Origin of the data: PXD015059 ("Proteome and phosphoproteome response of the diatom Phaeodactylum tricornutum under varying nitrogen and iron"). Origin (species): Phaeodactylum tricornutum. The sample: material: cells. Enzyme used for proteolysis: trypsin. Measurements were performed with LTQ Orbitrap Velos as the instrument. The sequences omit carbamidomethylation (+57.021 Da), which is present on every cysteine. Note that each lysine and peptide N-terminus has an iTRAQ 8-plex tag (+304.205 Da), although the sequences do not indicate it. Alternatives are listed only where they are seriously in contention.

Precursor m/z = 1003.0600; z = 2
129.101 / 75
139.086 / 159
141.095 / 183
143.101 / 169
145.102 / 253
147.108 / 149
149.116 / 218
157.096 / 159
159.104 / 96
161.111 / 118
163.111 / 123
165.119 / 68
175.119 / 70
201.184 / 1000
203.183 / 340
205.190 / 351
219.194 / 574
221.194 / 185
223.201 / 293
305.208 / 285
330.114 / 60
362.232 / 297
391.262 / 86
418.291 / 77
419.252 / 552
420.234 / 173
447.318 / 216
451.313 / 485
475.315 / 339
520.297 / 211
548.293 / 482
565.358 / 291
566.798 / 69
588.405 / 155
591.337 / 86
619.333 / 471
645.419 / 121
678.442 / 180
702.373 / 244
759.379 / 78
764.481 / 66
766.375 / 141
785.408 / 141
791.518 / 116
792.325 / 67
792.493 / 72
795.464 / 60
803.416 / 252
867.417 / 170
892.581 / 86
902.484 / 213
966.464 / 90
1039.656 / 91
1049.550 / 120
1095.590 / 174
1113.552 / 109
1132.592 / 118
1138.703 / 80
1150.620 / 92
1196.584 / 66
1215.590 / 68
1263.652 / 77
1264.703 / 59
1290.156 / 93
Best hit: NEAM[Oxidation]TVFTLLNK 99%
Calculated monoisotopic mass: 2004.1175 Da
Mass error: -6.0 ppm
Share of listed intensity explained: 37%
Bond coverage: 11 of 11
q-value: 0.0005
Source protein: 60S ribosomal protein L7a (PHATRDRAFT_23079, B7GA10)
Interpreted peaks:
a1	391.262
b1	419.252
y1	451.313
a2	520.297
b2	548.293
y2	565.358
a3	591.337
b3	619.333
y3	678.442
b4-CH4SO	702.373
b4	766.375
y4	791.518
b5-CH4SO	803.416
b5	867.417
y5	892.581
b6-CH4SO	902.484
y6	1039.656
b7-CH4SO	1049.550
b7	1113.552
y7	1138.703
b8-H2O	1196.584